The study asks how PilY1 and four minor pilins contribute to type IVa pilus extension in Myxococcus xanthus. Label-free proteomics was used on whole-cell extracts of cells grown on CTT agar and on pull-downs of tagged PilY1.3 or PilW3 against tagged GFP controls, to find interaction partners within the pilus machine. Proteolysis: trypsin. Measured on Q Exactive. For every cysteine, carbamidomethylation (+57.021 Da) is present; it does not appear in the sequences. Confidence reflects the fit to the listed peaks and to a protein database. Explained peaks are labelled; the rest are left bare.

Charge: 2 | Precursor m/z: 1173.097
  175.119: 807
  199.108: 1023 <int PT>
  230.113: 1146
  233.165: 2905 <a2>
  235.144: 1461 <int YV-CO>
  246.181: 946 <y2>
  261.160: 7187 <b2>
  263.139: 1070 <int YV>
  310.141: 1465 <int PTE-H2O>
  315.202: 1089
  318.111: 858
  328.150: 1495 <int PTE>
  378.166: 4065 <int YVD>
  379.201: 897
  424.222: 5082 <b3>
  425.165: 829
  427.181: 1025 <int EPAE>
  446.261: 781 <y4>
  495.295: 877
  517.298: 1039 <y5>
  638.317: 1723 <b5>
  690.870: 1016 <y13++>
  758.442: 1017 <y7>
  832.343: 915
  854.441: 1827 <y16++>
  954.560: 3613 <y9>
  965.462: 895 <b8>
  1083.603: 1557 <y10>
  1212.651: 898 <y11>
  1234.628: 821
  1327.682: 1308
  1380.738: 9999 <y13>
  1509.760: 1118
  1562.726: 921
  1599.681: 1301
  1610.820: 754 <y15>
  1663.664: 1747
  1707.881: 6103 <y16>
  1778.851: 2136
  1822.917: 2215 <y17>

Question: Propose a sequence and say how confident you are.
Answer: FLYVDPTEPAEEPVQLAAEVK [0.99]

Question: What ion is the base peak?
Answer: What appears at m/z 1380.738 is y13, namely the last 13 residues (PAEEPVQLAAEVK), charge 1+.

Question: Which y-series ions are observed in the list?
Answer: y2, y4, y5, y7, y9, y10, y11, y13, y15, y16 and y17.

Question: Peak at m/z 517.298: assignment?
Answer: The signal at m/z 517.298 corresponds to y5, namely the last 5 residues (AAEVK), charge 1+.

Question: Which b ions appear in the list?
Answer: b2, b3, b5 and b8.